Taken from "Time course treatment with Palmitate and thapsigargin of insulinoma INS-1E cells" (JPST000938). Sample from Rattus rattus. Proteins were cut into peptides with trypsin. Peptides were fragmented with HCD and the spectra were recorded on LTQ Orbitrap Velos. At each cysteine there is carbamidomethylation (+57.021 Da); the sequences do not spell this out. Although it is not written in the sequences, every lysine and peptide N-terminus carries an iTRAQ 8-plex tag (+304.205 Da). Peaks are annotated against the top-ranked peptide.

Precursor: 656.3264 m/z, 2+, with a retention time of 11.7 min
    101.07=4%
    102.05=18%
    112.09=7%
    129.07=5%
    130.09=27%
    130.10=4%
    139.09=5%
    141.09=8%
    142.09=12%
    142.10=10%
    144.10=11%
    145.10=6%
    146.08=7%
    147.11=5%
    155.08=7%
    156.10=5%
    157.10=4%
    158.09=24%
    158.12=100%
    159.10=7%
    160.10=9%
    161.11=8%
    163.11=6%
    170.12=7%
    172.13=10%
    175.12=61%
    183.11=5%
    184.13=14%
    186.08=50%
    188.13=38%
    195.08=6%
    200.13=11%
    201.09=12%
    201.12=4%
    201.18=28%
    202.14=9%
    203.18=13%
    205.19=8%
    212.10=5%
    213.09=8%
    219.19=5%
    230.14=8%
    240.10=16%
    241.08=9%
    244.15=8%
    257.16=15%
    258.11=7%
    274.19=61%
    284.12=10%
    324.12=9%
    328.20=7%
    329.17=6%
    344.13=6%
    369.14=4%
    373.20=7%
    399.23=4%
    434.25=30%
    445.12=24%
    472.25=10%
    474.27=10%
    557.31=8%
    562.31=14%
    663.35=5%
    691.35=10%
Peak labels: 101.07 immonium Q, 102.05 immonium E, 112.09 immonium R-NH3, 158.09 y1-NH3, 175.12 y1, 257.16 y2-NH3, 274.19 y2, 434.25 b1, 474.27 y4, 557.31 y5-CH4SO, 562.31 b2, 663.35 a3, 691.35 b3
Peptide call: EQEM[+15.9949]AEVR (prob. 0.99)
PTMs: oxidation on M4; Elemental formula: C46[13C]7H90N15[15N]O20S; Theoretical neutral mass: 1310.6443 Da; Backbone bonds with an ion: 6 of 7; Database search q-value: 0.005; Source protein: Lamin B2 (Lmnb2, D3ZLC1); Location: 353-360; Measured neutral mass: 1310.638 Da